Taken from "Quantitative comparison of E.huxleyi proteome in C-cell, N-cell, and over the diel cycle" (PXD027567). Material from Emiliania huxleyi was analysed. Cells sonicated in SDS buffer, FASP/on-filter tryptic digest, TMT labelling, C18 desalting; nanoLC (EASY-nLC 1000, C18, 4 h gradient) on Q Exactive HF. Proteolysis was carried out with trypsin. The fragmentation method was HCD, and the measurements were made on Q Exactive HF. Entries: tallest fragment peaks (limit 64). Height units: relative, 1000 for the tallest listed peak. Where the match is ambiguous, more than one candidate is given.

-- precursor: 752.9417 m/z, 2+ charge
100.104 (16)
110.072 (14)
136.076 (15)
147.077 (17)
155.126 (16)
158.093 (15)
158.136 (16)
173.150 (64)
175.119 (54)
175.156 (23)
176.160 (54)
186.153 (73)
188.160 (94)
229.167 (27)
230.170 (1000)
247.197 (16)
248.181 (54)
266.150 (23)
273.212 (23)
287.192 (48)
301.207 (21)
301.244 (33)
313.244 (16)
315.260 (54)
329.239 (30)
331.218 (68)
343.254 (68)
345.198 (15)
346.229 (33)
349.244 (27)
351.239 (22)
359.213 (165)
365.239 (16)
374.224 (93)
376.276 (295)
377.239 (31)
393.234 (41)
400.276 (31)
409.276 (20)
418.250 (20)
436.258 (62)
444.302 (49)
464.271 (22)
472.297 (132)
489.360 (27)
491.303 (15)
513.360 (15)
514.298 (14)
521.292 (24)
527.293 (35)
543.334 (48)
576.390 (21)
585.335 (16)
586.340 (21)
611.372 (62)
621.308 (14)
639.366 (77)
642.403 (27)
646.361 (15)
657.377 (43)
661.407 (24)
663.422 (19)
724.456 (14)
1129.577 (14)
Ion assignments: y1 +K(+229.16) = 376.276, y2 +L = 489.360, y3 +S = 576.390, y4 +S = 663.422, b1 +(+229.16)-E = 359.213, b2 +L = 472.297, b3 +A = 543.334, b4 +N = 657.377, b4-H2O = 639.366, a1 = 331.218, a2 = 444.302, cleaved tag = 230.170
Putative peptide: (+229.16)-ELANANSSLK(+229.16)
Confidence in the match: almost certain, 99%
Theoretical neutral mass: 1503.8663 Da
Precursor error: +1.7 ppm
Explained intensity: 54%
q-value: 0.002
Protein match: ATP synthase subunit delta, chloroplastic (atpD, Q4G398)
Position in protein: 16-25
Organism: Emiliania huxleyi
Order not shown by the fragments: A5-N6